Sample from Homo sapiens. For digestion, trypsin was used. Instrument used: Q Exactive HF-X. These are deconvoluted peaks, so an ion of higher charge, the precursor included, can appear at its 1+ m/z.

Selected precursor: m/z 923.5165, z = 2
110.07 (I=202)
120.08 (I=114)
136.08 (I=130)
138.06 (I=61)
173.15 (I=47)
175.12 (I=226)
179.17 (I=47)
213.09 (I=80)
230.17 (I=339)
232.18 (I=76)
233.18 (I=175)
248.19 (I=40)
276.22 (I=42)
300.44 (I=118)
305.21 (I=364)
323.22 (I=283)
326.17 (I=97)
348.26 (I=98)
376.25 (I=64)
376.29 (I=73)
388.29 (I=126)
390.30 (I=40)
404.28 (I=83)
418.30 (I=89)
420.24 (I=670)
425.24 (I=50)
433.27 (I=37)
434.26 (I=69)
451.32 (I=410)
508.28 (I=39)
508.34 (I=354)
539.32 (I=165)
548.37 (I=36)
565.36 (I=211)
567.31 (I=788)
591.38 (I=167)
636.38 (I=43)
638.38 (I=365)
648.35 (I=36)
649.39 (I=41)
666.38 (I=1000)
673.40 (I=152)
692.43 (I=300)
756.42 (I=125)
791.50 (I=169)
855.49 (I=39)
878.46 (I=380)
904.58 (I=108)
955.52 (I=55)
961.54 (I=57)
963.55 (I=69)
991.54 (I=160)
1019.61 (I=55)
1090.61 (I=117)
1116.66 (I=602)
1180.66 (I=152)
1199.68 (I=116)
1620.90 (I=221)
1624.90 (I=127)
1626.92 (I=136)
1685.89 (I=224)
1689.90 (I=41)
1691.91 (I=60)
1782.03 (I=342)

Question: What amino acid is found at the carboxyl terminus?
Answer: The residue is lysine (K).

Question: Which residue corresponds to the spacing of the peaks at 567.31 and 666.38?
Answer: The step is 99.07; valine (V) has residue mass 99.07 and matches it.

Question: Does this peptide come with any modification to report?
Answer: Yes, it has a TMTpro tag on the N-terminus, oxidation on M9 and a TMTpro tag on K11.

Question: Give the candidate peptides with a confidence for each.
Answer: [TMTpro]-DFVPDIVTM[Oxidation]GK[TMTpro] (confidence 99%)

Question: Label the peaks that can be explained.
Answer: 120.08 [imm F], 213.09 [int PD], 305.21 [intact tag], 326.17 [int PDI], 420.24 [b1], 425.24 [int VPDI], 451.32 [y1], 508.34 [y2], 539.32 [a2], 567.31 [b2], 591.38 [y3-CH4SO], 638.38 [a3], 666.38 [b3], 692.43 [y4-CH4SO], 756.42 [y4], 791.50 [y5-CH4SO], 855.49 [y5], 878.46 [b5], 904.58 [y6-CH4SO], 963.55 [a6], 991.54 [b6], 1019.61 [y7-CH4SO], 1090.61 [b7], 1116.66 [y8-CH4SO], 1180.66 [y8]